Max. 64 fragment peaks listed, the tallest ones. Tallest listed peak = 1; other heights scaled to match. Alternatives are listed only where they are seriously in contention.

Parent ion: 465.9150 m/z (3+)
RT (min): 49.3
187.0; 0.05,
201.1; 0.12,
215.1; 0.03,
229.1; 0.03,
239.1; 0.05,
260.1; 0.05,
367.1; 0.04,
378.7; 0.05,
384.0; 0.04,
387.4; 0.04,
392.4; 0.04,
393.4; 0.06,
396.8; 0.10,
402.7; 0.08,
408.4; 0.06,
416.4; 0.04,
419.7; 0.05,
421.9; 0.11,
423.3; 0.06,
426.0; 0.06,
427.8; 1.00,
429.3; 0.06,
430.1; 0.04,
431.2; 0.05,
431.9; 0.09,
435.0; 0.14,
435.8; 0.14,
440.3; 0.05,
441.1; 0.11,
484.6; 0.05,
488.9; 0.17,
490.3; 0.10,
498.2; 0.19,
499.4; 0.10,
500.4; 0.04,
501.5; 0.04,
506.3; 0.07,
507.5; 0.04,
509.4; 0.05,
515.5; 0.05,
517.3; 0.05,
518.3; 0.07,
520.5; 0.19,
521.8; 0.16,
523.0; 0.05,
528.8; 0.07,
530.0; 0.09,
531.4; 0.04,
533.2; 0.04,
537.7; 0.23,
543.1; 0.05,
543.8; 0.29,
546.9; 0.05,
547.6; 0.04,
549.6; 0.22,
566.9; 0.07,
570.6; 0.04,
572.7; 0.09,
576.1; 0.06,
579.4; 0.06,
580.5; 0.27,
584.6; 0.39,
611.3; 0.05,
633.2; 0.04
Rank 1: DLKKGENIMKYG [99%]
PTMs: none
Calculated mass: 1394.7228 Da
Share of listed intensity explained: 32%
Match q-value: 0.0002
Protein match: ATP-dependent RNA helicase drs1 (drs1, Q09903)
Location: 673-684
Precursor neutral mass: 1394.723 Da
Stretches of unproven order: D1-L2, K4-N7, Y11-G12
Ion assignments:
187.0; 0.05 ?,
201.1; 0.12 a2,
215.1; 0.03 ?,
229.1; 0.03 b2,
239.1; 0.05 y2,
260.1; 0.05 ?,
367.1; 0.04 y3,
378.7; 0.05 ?,
384.0; 0.04 ?,
387.4; 0.04 ?,
392.4; 0.04 ?,
393.4; 0.06 ?,
396.8; 0.10 ?,
402.7; 0.08 ?,
408.4; 0.06 ?,
416.4; 0.04 ?,
419.7; 0.05 ?,
421.9; 0.11 ?,
423.3; 0.06 ?,
426.0; 0.06 ?,
427.8; 1.00 y7++ or y11+++,
429.3; 0.06 ?,
430.1; 0.04 ?,
431.2; 0.05 ?,
431.9; 0.09 ?,
435.0; 0.14 ?,
435.8; 0.14 ?,
440.3; 0.05 ?,
441.1; 0.11 ?,
484.6; 0.05 ?,
488.9; 0.17 ?,
490.3; 0.10 ?,
498.2; 0.19 y4,
499.4; 0.10 ?,
500.4; 0.04 ?,
501.5; 0.04 ?,
506.3; 0.07 ?,
507.5; 0.04 ?,
509.4; 0.05 ?,
515.5; 0.05 ?,
517.3; 0.05 ?,
518.3; 0.07 ?,
520.5; 0.19 y9++,
521.8; 0.16 ?,
523.0; 0.05 ?,
528.8; 0.07 ?,
530.0; 0.09 ?,
531.4; 0.04 ?,
533.2; 0.04 ?,
537.7; 0.23 ?,
543.1; 0.05 ?,
543.8; 0.29 ?,
546.9; 0.05 ?,
547.6; 0.04 ?,
549.6; 0.22 ?,
566.9; 0.07 ?,
570.6; 0.04 ?,
572.7; 0.09 ?,
576.1; 0.06 ?,
579.4; 0.06 ?,
580.5; 0.27 ?,
584.6; 0.39 y10++,
611.3; 0.05 y5,
633.2; 0.04 ?

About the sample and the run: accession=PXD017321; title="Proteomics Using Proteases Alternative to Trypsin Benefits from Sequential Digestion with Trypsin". Species sampled: Schizosaccharomyces pombe OY26. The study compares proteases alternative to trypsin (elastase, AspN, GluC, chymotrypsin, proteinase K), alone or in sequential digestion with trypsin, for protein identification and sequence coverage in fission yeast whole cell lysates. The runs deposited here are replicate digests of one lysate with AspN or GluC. The proteins had been digested by Asp-N. Spectra from LTQ Orbitrap Elite, fragmentation method CID. Fragment masses are of low resolution, good to about 0.5 m/z.